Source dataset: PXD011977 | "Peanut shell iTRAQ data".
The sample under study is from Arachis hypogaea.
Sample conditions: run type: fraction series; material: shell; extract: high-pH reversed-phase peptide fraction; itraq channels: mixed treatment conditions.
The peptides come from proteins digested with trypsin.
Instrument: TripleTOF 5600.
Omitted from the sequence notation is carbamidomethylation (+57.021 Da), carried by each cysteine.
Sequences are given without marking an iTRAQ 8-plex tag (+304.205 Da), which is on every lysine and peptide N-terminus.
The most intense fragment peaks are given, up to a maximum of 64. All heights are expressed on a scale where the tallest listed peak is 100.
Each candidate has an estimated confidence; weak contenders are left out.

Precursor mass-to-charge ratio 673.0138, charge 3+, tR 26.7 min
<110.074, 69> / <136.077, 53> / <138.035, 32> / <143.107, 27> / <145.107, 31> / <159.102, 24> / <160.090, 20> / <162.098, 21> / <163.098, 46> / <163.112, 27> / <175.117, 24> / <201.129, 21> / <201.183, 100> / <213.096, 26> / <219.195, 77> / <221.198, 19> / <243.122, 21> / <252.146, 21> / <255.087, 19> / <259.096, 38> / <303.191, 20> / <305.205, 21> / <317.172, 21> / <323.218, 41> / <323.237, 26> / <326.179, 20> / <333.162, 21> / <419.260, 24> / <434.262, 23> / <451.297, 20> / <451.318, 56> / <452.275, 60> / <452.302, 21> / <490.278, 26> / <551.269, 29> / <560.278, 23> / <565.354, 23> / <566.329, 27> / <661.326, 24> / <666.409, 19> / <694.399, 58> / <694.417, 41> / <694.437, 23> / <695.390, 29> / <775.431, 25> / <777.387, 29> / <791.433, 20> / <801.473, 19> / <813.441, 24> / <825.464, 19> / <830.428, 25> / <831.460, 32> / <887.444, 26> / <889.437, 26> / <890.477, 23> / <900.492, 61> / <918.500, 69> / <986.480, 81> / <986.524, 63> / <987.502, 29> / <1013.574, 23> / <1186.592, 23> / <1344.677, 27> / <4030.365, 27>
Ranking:
1) FIEHSLPDLTQEQR - 99%
Modified residues: only the fixed ones
Monoisotopic mass: 2016.0583 Da
Precursor mass error: -19.2 ppm
Explained intensity: 31%
Cleavages seen: 10 of 13
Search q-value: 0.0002
Protein's organism: Arachis hypogaea
Order taken from the database: D8-L9, Q11-Q13
Interpreted peaks: 175.117 y1, 560.278 y4, 661.326 y5, 889.437 y7, 986.480 y8, 1186.592 y10, 452.275 b1, 565.354 b2, 694.399 b3, 831.460 b4, 918.500 b5, 813.441 b4-H2O, 900.492 b5-H2O, 1013.574 b6-H2O, 666.409 a3, 110.074 immonium H